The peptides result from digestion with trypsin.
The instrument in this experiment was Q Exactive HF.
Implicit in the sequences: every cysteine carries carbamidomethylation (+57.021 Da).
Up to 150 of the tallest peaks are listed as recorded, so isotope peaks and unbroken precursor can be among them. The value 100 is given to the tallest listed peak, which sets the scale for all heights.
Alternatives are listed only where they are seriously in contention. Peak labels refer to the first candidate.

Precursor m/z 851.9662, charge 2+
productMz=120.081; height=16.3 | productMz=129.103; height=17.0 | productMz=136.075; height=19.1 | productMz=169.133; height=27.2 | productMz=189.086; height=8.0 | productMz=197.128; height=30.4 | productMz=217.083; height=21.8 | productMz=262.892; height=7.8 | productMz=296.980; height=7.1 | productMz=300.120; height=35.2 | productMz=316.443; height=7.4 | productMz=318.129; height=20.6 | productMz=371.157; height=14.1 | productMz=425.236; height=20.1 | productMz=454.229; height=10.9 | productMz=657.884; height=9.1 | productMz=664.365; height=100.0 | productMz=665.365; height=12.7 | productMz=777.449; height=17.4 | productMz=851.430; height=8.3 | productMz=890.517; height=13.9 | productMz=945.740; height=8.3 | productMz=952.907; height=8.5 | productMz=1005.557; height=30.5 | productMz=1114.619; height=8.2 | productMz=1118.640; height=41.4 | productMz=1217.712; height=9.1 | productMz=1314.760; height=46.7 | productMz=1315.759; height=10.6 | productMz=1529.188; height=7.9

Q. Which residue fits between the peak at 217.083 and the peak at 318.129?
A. They sit 101.046 apart, and that matches threonine (T) (residue mass 101.048).

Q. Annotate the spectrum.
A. 454.229 = y4+ | 664.365 = y6+ | 777.449 = y7+ | 1005.557 = y9+ | 1118.640 = y10+ | 1217.712 = y11+ | 1314.760 = y12+ | 657.884 = y12++ | 217.083 = b2+ | 318.129 = b3+ | 129.103 = y1-H2O+ | 300.120 = b3-H2O+ | 371.157 = b4-H2O+ | 189.086 = a2+ | 169.133 = internal-PV-CO | 197.128 = internal-PV | 425.236 = internal-PVID | 136.075 = imm Y | 665.365 = y6+ isotope | 1315.759 = y12+ isotope

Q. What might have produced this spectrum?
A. TDTAPVIDLLPLGYSK (secure)

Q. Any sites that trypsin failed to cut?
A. There are none.